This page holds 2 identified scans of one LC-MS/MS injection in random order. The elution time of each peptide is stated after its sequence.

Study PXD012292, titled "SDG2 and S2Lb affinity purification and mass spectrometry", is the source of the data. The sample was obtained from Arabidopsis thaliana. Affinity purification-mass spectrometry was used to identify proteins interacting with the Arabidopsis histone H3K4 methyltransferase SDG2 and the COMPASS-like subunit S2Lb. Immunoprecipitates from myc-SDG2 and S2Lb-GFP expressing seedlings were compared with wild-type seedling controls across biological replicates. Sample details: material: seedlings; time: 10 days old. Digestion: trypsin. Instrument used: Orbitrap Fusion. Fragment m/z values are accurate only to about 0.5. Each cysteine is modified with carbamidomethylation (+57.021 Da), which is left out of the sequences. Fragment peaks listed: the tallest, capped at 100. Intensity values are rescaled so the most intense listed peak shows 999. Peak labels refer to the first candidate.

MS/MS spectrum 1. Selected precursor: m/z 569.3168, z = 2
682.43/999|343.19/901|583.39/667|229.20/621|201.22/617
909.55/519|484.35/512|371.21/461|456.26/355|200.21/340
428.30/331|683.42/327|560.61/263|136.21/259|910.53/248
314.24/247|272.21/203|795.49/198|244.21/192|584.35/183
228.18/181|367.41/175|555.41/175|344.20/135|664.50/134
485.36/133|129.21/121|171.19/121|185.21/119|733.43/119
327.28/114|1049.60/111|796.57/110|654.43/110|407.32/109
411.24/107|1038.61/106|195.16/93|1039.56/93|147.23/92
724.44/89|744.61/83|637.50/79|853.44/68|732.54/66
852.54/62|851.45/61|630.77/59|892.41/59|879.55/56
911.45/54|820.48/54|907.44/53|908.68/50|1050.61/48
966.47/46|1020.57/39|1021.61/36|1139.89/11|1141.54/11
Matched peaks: 314.24 = y3 +HSA | 371.21 = y4 +G | 484.35 = y5 +I | 583.39 = y6 +V | 682.43 = y7 +V | 795.49 = y8 +I | 909.55 = y9 +N | 1038.61 = y10 +E | 229.20 = b2 +VE | 343.19 = b3 +N | 456.26 = b4 +I | 555.41 = b5 +V | 654.43 = b6 +V | 664.50 = y7-H2O | 892.41 = y9-NH3 | 1020.57 = y10-H2O | 637.50 = b6-NH3 | 201.22 = a2 | 428.30 = a4 | 560.61 = precursor-H2O++ | 485.36 = y5 M+1 | 584.35 = y6 M+1 | 683.42 = y7 M+1 | 796.57 = y8 M+1 | 910.53 = y9 M+1
Hits:
- VENIVVIGHSA (high, 99%)
Elution time: 42.2 minutes

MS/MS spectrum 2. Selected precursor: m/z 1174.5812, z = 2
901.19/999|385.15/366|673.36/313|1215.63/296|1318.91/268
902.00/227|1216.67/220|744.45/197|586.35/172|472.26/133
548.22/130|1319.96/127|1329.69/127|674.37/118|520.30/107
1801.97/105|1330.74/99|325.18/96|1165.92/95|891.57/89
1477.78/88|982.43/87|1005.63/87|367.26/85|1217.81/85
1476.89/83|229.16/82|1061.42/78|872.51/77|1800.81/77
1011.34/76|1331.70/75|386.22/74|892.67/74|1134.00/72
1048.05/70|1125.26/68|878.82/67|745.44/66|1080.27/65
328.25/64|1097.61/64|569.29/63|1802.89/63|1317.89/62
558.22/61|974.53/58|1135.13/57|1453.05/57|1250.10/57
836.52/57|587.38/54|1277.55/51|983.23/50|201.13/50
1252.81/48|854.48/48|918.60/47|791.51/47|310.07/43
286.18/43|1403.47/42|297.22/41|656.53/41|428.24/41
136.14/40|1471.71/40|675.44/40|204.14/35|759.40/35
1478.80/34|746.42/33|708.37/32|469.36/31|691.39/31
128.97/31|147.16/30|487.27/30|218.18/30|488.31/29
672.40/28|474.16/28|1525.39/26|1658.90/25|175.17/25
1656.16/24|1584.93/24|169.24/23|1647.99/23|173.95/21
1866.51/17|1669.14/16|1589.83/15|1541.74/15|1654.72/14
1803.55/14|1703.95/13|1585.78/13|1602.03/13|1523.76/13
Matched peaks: 147.16 = y1 +K | 218.18 = y2 +A | 673.36 = y6 | 744.45 = y7 +A | 891.57 = y8 +F | 1005.63 = y9 +N | 1215.63 = y11 +PL | 1329.69 = y12 +N | 1476.89 = y13 +F | 1589.83 = y14 +I | 901.19 = y17++ +PGG | 982.43 = y18++ +Y | 1125.26 = y21++ +EVG | 229.16 = b2 +[Acetyl]-GE | 328.25 = b3 +V | 385.15 = b4 +G | 548.22 = b5 +Y | 759.40 = b8 +PGG | 872.51 = b9 +I | 558.22 = y5-H2O | 310.07 = b3-H2O | 367.26 = b4-H2O | 854.48 = b9-H2O | 1658.90 = b16-NH3 | 520.30 = a5 | 1165.92 = precursor-H2O++ | 136.14 = immonium Y | 386.22 = b4 M+1 | 745.44 = y7 M+1 | 1216.67 = y11 M+1 | 1330.74 = y12 M+1 | 1477.78 = y13 M+1
Hits:
- [Acetyl]-GEVGYPGGIFNPLNFAPTQEAK (fairly high, 90%)
Elution time: 112.0 minutes